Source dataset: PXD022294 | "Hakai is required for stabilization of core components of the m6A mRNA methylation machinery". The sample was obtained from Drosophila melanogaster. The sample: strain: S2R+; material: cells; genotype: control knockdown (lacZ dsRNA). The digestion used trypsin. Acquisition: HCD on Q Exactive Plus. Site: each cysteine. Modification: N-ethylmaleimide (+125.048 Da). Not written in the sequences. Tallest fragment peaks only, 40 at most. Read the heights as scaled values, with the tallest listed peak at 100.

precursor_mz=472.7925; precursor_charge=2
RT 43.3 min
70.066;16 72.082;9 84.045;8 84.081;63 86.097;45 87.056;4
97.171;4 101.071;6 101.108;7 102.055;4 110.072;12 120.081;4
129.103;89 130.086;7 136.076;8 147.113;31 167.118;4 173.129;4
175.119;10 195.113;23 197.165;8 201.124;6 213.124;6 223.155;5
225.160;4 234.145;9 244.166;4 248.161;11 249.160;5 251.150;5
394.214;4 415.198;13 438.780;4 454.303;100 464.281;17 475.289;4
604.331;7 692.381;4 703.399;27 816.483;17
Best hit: KLVELQSK - firm
Modified residues: none
Calculated monoisotopic mass: 943.5702 Da
Backbone bonds with an ion: 6 of 7
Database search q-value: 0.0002
Protein match: Transport and Golgi organization protein 1 (Tango1, Q9VMA7)
Location: 1085-1092
Measured neutral mass: 943.570 Da
Peak labels: 129.103 is y1-H2O | 84.081 is K-NH3 immonium | 86.097 is L/I immonium | 147.113 is y1 | 703.399 is y6 | 464.281 is precursor-NH3(2+) | 816.483 is y7 | 72.082 is V immonium | 234.145 is y2 | 84.045 is E-H2O immonium | 130.086 is y1-NH3 | 101.108 is a1 | 604.331 is y5 | 101.071 is Q immonium | 225.160 is b2-NH3 | 475.289 is y4 | 102.055 is E immonium